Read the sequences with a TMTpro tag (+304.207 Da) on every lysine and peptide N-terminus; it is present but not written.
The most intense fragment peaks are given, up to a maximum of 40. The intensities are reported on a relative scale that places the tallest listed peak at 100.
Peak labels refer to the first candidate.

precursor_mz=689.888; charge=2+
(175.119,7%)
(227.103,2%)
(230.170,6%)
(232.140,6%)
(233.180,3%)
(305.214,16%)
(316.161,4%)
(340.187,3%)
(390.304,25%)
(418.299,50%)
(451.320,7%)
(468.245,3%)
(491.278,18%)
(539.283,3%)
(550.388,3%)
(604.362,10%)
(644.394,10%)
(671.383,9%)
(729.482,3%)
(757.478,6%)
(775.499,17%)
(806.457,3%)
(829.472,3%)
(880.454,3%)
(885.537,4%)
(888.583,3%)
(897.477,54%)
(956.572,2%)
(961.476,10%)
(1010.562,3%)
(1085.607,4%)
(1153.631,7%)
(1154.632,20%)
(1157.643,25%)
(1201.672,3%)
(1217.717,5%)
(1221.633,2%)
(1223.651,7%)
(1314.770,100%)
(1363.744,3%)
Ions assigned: y1 175.119, y8 961.476, b1 418.299, b3 644.394, b4 757.478, b5 885.537, b6 956.572, y6-CH4SO 671.383, y8-CH4SO 897.477, a1 390.304, a4 729.482, internal PEI 340.187, internal PEIQ 468.245, internal PEIQA 539.283, whole tag 305.214
Top hit: IPEIQATM[Oxidation]R
Estimated confidence: high
Not ruled out: none found
Cleavages seen: 6 of 8
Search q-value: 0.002
From protein: Charged multivesicular body protein 3 (Chmp3, Q9CQ10)
Neutral mass: 1377.761 Da
Order not shown by the fragments: P2-E3, T7-M8

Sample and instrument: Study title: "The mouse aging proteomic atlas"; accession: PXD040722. Species: Mus musculus. Sample conditions: strain: C57BL/6J; genotype: wild type; mixed in run: ages 6, 15, 24 and 30 months. Cleavage enzyme: trypsin. Instrument | Orbitrap Fusion Lumos.